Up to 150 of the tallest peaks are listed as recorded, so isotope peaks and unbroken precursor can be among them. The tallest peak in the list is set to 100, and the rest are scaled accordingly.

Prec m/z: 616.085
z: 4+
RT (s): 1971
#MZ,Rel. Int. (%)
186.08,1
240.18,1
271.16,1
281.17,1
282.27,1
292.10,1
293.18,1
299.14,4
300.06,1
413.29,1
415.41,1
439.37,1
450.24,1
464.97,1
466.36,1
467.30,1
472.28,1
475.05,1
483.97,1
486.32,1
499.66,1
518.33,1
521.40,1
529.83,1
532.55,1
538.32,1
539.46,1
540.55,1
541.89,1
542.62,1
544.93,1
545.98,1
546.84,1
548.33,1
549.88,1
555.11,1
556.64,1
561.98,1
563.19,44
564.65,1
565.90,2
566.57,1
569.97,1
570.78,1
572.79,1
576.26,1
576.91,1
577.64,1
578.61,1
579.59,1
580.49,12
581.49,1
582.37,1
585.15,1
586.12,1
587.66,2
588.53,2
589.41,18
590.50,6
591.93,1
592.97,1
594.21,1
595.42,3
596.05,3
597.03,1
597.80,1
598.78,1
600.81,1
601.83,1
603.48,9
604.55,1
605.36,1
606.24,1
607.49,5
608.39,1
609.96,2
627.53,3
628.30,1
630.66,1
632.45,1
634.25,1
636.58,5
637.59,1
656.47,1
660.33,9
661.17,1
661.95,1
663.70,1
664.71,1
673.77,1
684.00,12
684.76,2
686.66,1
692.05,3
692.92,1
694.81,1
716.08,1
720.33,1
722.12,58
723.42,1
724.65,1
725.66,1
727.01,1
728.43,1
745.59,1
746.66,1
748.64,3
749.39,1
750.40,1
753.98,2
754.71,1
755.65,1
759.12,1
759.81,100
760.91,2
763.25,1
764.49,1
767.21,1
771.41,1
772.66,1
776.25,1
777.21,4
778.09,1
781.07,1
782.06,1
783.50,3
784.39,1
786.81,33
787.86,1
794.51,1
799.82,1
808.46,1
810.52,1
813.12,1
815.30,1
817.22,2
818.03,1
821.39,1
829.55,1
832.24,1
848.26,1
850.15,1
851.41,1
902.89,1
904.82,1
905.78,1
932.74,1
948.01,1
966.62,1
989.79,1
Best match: NALNAAVLAKLEYFNPAGSVKDR
Certainty: confident
Also possible: none
Mods: none | Chemical formula: C110H177N31O33 | Intensity explained: 48% | Cleavages seen: 8 of 22 | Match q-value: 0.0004 | Taxon: Eubacterium limosum | Measured neutral mass: 2460.311 Da
Labelled peaks: 627.53 y11^2+, 692.05 y12^2+ +E, 748.64 y13^2+ +L, 565.90 y15^3+ +AK, 603.48 y16^3+ +L, 660.33 y18^3+ +AV, 684.00 y19^3+ +A, 722.12 y20^3+ +N, 299.14 b3 +NAL, 596.05 b12-18^2+, 759.81 b14^2+ or y21^3+

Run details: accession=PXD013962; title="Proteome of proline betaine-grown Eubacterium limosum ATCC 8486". The sample originates from Eubacterium limosum. Sample details: strain: ATCC 8486; material: cells; medium: defined medium with 50 mM proline betaine; treatment: growth substrate proline betaine. The protease used was trypsin. Analysis was carried out on Orbitrap Fusion. Low-resolution MS/MS; allow 0.5 m/z on fragment masses.